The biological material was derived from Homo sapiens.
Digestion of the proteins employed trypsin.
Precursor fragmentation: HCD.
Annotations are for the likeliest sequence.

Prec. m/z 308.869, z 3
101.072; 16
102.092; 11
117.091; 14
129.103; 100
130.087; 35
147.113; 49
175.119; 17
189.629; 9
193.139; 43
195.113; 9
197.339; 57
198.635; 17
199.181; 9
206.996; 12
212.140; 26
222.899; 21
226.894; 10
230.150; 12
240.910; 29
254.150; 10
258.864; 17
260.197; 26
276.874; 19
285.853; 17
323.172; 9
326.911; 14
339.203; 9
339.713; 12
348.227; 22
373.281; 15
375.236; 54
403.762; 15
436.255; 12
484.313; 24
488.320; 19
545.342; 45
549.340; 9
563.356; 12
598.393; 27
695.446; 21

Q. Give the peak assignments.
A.
| m/z | ion |
|---|---|
| 147.11 | y1 |
| 260.20 | y2 |
| 373.28 | y3 |
| 598.39 | y5 |
| 695.45 | y6 |
| 348.23 | y6^2+ |
| 230.15 | b2 |
| 129.10 | y1-H2O |
| 130.09 | y1-NH3 |
| 484.31 | y4-NH3 |
| 339.71 | y6-NH3^2+ |
| 403.76 | y7-NH3^2+ |
| 212.14 | b2-H2O |
| 323.17 | PPQ internal |
| 339.20 | PQL internal |
| 436.26 | PPQL internal |
| 549.34 | PPQLL internal |
| 101.07 | Q immonium |

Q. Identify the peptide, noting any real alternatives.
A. TKPPQLLK (0.99)

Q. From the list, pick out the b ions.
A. b2.

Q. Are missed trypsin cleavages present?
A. Count: 0.